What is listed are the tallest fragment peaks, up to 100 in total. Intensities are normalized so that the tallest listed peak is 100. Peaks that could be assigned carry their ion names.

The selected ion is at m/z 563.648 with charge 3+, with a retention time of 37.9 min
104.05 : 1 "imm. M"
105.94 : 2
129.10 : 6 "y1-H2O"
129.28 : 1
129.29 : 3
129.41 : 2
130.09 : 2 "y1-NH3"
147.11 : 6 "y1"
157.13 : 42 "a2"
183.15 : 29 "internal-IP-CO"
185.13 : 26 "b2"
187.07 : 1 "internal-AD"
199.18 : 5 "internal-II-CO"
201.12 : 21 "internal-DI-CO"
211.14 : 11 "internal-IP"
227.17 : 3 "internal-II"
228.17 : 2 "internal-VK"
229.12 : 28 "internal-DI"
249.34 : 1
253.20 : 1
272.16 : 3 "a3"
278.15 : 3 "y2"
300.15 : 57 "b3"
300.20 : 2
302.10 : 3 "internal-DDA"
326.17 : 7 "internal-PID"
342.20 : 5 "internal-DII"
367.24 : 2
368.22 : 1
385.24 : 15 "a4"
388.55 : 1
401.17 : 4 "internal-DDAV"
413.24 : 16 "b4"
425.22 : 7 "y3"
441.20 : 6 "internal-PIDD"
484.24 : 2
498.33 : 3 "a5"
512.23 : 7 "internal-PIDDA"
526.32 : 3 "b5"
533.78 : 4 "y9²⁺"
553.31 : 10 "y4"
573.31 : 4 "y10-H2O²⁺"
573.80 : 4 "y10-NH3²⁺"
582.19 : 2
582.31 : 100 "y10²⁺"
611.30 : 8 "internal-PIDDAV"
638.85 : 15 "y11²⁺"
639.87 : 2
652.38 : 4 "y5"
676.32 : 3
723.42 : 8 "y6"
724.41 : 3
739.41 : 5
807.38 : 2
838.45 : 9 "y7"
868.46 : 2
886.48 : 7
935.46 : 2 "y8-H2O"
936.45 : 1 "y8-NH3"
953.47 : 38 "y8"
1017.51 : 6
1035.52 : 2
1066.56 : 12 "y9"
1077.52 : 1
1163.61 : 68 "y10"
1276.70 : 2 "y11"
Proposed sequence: LADIIPIDDAVKFMK
Estimated confidence: 0.99
PTMs: none
Share of listed intensity explained: 92%
Bonds covered: 13 of 14
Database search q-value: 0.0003
Source protein: Pyruvate:ferredoxin oxidoreductase (nifJ, A0A4P9C5U9)
Location: 568-582
Organism: Eubacterium maltosivorans
Precursor neutral mass: 1687.922 Da

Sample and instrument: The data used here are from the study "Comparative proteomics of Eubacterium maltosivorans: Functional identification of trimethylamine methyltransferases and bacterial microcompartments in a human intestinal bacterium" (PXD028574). Sample origin: Eubacterium maltosivorans. Conditions of this sample: material: cells; medium: basal medium with 2.5 g/L peptone and 2.5 g/L yeast extract; treatment: carnitine; dose: 20 mM; time: late exponential phase. Digestion enzyme: trypsin. Recorded with HCD fragmentation (instrument: Orbitrap Exploris 480).